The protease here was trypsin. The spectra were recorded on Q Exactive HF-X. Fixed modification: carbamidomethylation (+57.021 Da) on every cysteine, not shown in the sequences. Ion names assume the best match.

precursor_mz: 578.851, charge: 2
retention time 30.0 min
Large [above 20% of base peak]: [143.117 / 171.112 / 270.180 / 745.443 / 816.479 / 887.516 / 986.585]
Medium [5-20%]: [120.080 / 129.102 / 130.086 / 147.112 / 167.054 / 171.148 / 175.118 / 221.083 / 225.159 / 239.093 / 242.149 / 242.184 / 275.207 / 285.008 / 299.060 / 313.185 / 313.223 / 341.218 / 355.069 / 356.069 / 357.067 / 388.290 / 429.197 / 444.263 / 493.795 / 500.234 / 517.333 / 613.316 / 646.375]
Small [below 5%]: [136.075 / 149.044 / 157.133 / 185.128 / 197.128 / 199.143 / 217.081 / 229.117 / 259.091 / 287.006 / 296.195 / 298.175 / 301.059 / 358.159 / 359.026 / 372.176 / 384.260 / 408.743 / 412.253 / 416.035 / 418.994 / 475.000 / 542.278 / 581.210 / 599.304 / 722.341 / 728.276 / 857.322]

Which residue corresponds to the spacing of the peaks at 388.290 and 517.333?
The step is 129.043; glutamate (E) has residue mass 129.043 and matches it.

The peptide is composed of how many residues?
Its length is 11 residues.

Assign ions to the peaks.
- 147.112: y1 +K
- 275.207: y2 +K
- 388.290: y3 +L
- 517.333: y4 +E
- 646.375: y5 +E
- 745.443: y6 +V
- 816.479: y7 +A
- 408.743: y7++
- 887.516: y8 +A
- 444.263: y8++
- 986.585: y9 +V
- 493.795: y9++
- 171.112: b2 +AV
- 270.180: b3 +V
- 341.218: b4 +A
- 412.253: b5 +A
- 129.102: y1-H2O
- 130.086: y1-NH3
- 143.117: a2
- 242.184: a3
- 313.223: a4
- 384.260: a5
- 171.148: internal VV-CO
- 199.143: internal VV
- 229.117: internal VE
- 242.149: internal VAA
- 259.091: internal EE
- 358.159: internal VEE
- 372.176: internal EEL
- 429.197: internal AVEE

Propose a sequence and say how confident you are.
AVVAAVEELKK
P(correct): 99%

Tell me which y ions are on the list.
y1, y2, y3, y4, y5, y6, y7, y8 and y9.

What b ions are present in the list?
b2, b3, b4 and b5.

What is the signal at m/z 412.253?
The ion b5 gives the peak at m/z 412.253; it corresponds to the first 5 residues (AVVAA), charge 1+.